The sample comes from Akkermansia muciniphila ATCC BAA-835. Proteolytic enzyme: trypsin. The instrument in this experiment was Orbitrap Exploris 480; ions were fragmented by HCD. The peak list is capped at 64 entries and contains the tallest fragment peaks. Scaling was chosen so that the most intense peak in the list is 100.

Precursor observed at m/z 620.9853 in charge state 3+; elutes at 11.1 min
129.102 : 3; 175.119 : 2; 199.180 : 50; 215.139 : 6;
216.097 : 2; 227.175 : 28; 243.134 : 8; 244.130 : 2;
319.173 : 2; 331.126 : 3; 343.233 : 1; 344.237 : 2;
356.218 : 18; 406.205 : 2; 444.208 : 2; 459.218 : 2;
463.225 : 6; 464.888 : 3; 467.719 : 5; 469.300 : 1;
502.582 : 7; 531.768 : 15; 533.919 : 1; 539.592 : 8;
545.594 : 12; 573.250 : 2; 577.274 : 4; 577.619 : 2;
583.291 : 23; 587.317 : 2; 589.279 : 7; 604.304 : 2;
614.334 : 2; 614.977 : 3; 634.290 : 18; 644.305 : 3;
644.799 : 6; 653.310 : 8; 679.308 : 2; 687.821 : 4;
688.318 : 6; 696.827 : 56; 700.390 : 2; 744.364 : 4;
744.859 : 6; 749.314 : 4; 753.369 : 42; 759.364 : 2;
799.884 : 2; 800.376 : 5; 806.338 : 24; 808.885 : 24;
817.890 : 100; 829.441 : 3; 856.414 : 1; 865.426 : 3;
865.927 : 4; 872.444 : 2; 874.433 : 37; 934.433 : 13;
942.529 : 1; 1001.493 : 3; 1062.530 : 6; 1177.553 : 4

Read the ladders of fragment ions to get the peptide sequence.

The 3+ precursor at m/z 620.9853 corresponds to a neutral mass of 1859.934 Da.

y ladder from the C-terminus, baseline water + proton = 19.018:
y1 175.119: +156.101 = R
y3 319.173: +144.054 = tentatively G + S, order unknown
y4 406.205: +87.032 = S
y5 463.225: +57.020 = G
y6 577.274: +114.049 = N
y7 634.290: +57.016 = G
y8 749.314: +115.024 = D
y9 806.338: +57.024 = G
y10 934.433: +128.095 = K
y11 1062.530: +128.097 = K
y12 1177.553: +115.023 = D
Interval from the last y ion to the full peptide (MH+): 683.39 = an unresolved gap

Series: b; read from: N-terminus; start: a proton (1.007):
b2 227.175: +226.168 = maybe L/I + L/I
b3 356.218: +129.043 = E
b4 469.300: +113.082 = L/I

Given the precursor mass, the b ion at 469.300 and the y ion at 1177.553 break bonds that are 215.10 apart: tentatively N + T, or Q + S, order unknown

Putting the steps together: [gap 226.168]EL[gap 215.10]DKKGDGNGS[gap 144.054]R. This is not a full sequence. L stands for leucine or isoleucine, which have the same mass.

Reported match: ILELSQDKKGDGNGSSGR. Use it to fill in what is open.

IL accounts for the 226.168 gap (calc. 226.168).
SQ accounts for the 215.10 gap (calc. 215.091).
SG accounts for the 144.054 gap (calc. 144.053).
The peptide's calculated mass is 1859.934 Da.

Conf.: confident
Peaks accounted for: 175.12 = y1; 199.18 = a2; 215.14 = int LE-CO; 216.10 = int SQ; 227.18 = b2; 243.13 = int LE; 244.13 = int DK; 319.17 = y3; 331.13 = int SQD; 356.22 = b3; 406.21 = y4; 444.21 = int LSQD; 459.22 = int SQDK; 463.23 = y5; 467.72 = y10(2+); 469.30 = b4; 502.58 = y15(3+); 531.77 = y11(2+); 545.59 = y16(3+); 577.27 = y6; 583.29 = y17(3+); 589.28 = y12(2+); 614.33 = b11(2+); 614.98 = precursor-H2O(3+); 634.29 = y7; 644.31 = y13-H2O(2+); 644.80 = y13-NH3(2+); 653.31 = y13(2+); 687.82 = y14-H2O(2+); 688.32 = y14-NH3(2+); 696.83 = y14(2+); 744.36 = y15-H2O(2+); 744.86 = y15-NH3(2+); 749.31 = y8; 753.37 = y15(2+); 806.34 = y9; 808.89 = y16-H2O(2+); 817.89 = y16(2+); 865.43 = y17-H2O(2+); 865.93 = y17-NH3(2+); 874.43 = y17(2+); 934.43 = y10; 1062.53 = y11; 1177.55 = y12